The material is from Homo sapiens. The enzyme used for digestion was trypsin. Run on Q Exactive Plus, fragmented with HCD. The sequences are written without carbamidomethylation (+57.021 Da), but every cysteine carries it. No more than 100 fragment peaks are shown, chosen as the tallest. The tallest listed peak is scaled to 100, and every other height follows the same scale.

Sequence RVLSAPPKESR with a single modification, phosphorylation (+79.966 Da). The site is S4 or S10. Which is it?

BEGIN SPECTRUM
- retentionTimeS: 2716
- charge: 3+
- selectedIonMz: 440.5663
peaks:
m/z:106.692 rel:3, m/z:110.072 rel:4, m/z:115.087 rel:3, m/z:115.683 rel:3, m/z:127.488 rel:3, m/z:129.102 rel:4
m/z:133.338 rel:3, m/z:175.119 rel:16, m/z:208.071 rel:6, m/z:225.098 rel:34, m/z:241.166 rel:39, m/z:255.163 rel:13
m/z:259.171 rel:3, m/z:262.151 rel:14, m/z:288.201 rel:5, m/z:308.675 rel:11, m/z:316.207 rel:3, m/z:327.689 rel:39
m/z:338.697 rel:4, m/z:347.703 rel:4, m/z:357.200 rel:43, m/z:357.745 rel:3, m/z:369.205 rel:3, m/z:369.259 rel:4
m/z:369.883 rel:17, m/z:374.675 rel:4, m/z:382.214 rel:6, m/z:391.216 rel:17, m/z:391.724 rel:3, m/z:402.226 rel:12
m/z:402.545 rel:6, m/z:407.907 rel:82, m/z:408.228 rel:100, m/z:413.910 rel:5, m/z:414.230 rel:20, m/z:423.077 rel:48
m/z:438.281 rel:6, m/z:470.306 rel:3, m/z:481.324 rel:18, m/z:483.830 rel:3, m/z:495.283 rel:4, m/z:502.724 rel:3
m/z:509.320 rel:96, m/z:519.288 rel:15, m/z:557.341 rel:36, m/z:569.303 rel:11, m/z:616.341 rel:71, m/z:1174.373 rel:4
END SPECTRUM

The modification is placed on S4, which gives RVLS[+79.9663]APPKESR. Ion evidence (y6 2+ at 357.200, y4 at 519.288 and y5 at 616.341) fits S4, not S10.

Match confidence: 0.99
Peaks accounted for: y1 = 175.12; b5-H3PO4 2+ = 255.16; y2 = 262.15; y5 2+ = 308.68; y6 2+ = 357.20; b3 = 369.26; parent-H3PO4 3+ = 407.91; b4-H3PO4 = 438.28; b5-H3PO4 = 509.32; y4 = 519.29; y5 = 616.34